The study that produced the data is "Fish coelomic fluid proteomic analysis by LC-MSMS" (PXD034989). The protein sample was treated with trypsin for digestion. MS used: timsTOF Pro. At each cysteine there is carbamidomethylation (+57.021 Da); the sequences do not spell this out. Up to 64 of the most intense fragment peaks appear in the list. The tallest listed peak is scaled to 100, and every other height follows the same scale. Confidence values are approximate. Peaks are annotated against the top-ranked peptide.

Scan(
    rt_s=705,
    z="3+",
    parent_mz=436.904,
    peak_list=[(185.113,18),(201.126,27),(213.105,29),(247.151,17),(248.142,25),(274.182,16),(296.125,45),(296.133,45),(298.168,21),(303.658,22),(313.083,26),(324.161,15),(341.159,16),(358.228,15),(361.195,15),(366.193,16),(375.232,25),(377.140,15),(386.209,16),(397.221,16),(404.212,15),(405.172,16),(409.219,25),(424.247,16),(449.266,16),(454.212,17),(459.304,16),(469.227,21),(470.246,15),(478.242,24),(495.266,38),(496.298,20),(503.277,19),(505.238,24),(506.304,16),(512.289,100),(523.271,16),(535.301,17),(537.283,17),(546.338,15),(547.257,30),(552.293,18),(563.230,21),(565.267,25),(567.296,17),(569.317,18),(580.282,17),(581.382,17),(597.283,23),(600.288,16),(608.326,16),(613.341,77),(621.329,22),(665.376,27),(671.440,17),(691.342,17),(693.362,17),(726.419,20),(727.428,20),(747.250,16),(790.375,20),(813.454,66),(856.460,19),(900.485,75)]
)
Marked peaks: 274.182 -> y2 +VR; 375.232 -> y3 +T; 512.289 -> y4 +H; 613.341 -> y5 +T; 726.419 -> y6 +L; 813.454 -> y7 +S; 900.485 -> y8 +S; 409.219 -> b4; 495.266 -> y4-NH3; 298.168 -> y5-H2O++; 478.242 -> b5-H2O; 565.267 -> b6-H2O
ID: HATVSSLTHTVR, probability 0.99
PTMs: none | Calculated mass: 1307.6946 Da | Explained intensity: 33% | Observed mass: 1307.690 Da | Order taken from the database: H1-V4, V11-R12